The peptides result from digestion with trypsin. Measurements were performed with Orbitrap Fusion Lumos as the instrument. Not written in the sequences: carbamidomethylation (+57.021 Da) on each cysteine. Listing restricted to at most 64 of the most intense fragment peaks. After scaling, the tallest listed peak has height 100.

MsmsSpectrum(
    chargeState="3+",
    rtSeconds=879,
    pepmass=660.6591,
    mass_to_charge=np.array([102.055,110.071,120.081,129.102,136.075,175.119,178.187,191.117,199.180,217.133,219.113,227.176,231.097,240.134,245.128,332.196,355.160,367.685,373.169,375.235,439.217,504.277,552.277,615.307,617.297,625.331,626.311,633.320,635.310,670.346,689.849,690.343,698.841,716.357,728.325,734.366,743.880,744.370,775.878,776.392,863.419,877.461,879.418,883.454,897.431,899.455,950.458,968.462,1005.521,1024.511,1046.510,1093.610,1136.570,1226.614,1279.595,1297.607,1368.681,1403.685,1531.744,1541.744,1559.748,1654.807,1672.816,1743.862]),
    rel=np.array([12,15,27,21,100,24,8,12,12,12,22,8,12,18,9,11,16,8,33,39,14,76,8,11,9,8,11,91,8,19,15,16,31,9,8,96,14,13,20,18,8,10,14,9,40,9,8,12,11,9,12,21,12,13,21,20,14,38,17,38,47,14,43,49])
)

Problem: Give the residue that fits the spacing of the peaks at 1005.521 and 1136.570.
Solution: Measured gap 131.049 versus residue mass 131.040: a match to methionine (M).

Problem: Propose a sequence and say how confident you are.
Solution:
* [Gln->pyro-Glu]-QDVLYELMQTEVHHVR, 99%

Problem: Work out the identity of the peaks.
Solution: immonium E = 102.055, immonium H = 110.071, immonium Y = 136.075, y1 = 175.119, b4 = 439.217, y10^2+ = 625.331, y11^2+ = 689.849, y7 = 877.461, y8 = 1005.521, y9 = 1136.570, y12 = 1541.744
Probable co-eluting peptide: EKDPFEVDLSHVYLAYTEESLR (4+), giving b3 = 373.169, y3 = 375.235, y4 = 504.277, b5 = 617.297, y5 = 633.320, y6 = 734.366, y7 = 897.431, y8 = 968.462, b11 = 1297.607, b14 = 1672.816, b15 = 1743.862